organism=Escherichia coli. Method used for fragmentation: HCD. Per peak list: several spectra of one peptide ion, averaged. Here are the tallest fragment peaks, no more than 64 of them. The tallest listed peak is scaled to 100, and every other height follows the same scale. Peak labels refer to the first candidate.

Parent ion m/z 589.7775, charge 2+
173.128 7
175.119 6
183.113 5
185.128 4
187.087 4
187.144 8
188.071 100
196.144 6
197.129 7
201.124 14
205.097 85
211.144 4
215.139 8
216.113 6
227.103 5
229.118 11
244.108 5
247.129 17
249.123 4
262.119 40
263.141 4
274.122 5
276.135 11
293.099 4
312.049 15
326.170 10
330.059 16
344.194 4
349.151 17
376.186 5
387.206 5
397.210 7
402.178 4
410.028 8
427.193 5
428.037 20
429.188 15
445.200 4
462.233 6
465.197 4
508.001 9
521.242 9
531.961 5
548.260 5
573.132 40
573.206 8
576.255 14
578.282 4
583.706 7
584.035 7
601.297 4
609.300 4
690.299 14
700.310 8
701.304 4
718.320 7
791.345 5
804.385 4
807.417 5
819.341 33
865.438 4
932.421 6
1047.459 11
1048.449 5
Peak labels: {"y2": 247.129, "b4": 429.188, "b5": 576.255, "b6": 690.299, "b7": 819.341, "b8": 932.421, "b9": 1047.459, "y2-H2O": 229.118, "a5": 548.260, "a7": 791.345, "b9 isotope": 1048.449}
Interpretation: HGYAFNELDL
Confidence in the match: 0.99
Close rivals: nothing close
Mods: none; Formula: C54H75N13O17; Matched intensity: 18%; Bonds covered: 6 of 9; Source protein: Macrodomain Ori protein (maoP, P0ADN2); Residues: 38-47; Organism: Escherichia coli; Order taken from the database: H1-A4